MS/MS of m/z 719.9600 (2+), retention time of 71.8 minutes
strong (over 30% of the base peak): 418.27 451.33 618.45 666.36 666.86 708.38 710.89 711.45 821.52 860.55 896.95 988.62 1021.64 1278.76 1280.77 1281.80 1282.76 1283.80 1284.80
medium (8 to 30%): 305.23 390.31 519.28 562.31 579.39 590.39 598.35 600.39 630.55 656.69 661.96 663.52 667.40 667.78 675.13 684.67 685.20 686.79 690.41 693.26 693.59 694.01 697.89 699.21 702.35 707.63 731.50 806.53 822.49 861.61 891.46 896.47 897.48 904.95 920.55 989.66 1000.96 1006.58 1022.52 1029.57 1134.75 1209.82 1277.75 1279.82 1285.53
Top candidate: [+304.2071]-ITVLEQK[+304.2071]
Certainty: 99%
Mods: a TMTpro tag on the N-terminus and a TMTpro tag on K7 | Molecular formula: C53[13C]14H117N11[15N]4O18 | Matched intensity: 39% | Protein: FAD dependent oxidoreductase (KY5_3707, A0A291QB92) | Order taken from the database: none
Marked peaks:
a1: 390.31
b1: 418.27
y1: 451.33
b2: 519.28
y2: 579.39
a3: 590.39
b3-H2O: 600.39
b3: 618.45
y3-H2O: 690.41
y3: 708.38
prec-H2O^2+: 710.89
b4: 731.50
y4: 821.52
y4 isotope: 822.49
b5: 860.55
b5 isotope: 861.61
y5: 920.55
b6: 988.62
b6 isotope: 989.66
y6: 1021.64
y6 isotope: 1022.52

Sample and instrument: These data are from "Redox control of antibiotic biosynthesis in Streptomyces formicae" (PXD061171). Sample source (organism): Streptomyces formicae. The sample: material: whole-cell biomass; medium: SFM agar; time: 5 days growth. Proteins were cut into peptides with trypsin. Fragmentation by CID; spectra measured on Orbitrap Eclipse. Fragment tolerance: 0.5 m/z.